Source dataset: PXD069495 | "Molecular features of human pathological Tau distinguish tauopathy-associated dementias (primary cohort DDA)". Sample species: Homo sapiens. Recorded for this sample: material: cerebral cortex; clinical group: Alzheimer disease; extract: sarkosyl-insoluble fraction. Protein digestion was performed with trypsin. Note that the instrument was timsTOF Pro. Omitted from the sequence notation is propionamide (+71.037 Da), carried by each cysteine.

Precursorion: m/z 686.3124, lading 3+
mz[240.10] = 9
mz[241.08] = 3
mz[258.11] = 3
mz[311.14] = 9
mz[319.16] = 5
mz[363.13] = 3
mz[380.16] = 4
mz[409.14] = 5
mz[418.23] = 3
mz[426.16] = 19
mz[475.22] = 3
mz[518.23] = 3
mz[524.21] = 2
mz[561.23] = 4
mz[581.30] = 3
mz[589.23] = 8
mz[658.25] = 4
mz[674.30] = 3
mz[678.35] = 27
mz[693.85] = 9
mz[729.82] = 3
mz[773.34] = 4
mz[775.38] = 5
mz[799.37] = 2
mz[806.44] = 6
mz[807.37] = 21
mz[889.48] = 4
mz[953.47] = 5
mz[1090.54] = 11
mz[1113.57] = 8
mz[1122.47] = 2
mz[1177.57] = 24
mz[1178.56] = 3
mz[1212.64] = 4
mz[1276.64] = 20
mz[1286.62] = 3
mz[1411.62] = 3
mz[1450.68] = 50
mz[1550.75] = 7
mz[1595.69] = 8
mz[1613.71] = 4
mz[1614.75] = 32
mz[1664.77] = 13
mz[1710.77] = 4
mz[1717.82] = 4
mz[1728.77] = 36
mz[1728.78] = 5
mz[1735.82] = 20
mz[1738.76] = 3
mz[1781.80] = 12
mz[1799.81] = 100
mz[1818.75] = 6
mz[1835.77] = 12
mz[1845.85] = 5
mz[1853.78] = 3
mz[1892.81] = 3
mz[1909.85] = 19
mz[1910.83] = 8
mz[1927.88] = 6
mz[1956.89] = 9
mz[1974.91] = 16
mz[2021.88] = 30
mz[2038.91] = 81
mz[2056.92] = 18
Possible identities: {"EQADYCVSHM[Oxidation]KPYVDGK": 0.99}
Mods: oxidation on M10 | Precursor mass error: +6.0 ppm | Intensity explained: 65% | Source protein: Spectrin alpha chain, non-erythrocytic 1 (SPTAN1, Q13813) | Taxon: Homo sapiens | Order taken from the database: G16-K17
Labelled peaks:
- 319.16: y3
- 418.23: y4
- 581.30: y5
- 678.35: y6
- 806.44: y7
- 953.47: y8
- 1090.54: y9
- 1177.57: y10
- 1276.64: y11
- 1450.68: y12
- 807.37: y13 2+
- 1728.77: y14
- 1799.81: y15
- 1927.88: y16
- 258.11: b2
- 1738.76: b14
- 1853.78: b15
- 889.48: y8-CH4SO
- 1113.57: y10-CH4SO
- 1212.64: y11-CH4SO
- 775.38: y13-CH4SO 2+
- 1664.77: y14-CH4SO
- 1710.77: y14-H2O
- 1735.82: y15-CH4SO
- 1781.80: y15-H2O
- 1909.85: y16-H2O
- 240.10: b2-H2O
- 241.08: b2-NH3
- 311.14: b3-H2O
- 426.16: b4-H2O
- 589.23: b5-H2O
- 1835.77: b15-H2O
- 1892.81: b16-H2O
- 2056.92: precursor
- 475.22: int PYVD